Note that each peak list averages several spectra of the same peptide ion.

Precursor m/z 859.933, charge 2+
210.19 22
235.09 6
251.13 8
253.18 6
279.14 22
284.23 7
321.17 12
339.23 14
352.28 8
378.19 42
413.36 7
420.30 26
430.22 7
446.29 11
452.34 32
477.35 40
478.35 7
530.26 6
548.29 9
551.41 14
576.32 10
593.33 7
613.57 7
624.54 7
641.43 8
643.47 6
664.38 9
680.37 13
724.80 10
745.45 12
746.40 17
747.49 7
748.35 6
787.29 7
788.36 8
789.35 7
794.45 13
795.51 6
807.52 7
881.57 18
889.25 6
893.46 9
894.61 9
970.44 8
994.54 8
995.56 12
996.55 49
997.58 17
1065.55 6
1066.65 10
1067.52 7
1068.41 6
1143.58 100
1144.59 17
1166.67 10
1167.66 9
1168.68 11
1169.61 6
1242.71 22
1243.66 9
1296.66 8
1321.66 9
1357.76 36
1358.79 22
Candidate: VVYDVFDSNEVL(+6)EGK
Chance of being right: 99%
PTMs: a heavy SILAC label on L12 | Calculated monoisotopic mass: 1717.8506 Da | Matched intensity: 50% | Source protein: Putrescine-binding periplasmic protein PotF (potF, P31133) | Position in protein: 57-71
Fragment matches:
452.34 → y4
477.35 → b4
478.35 → b4 iso1
548.29 → a5
551.41 → y5
576.32 → b5
680.37 → y6
794.45 → y7
795.51 → y7 iso1
881.57 → y8
996.55 → y9
997.58 → y9 iso1
1143.58 → y10
1144.59 → y10 iso1
1168.68 → b10
1169.61 → b10 iso1
1242.71 → y11
1243.66 → y11 iso1
1357.76 → y12
1358.79 → y12 iso1

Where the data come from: Sample species: Escherichia coli. The method of fragmentation was HCD. MS2 resolution: low (0.5 m/z tolerance).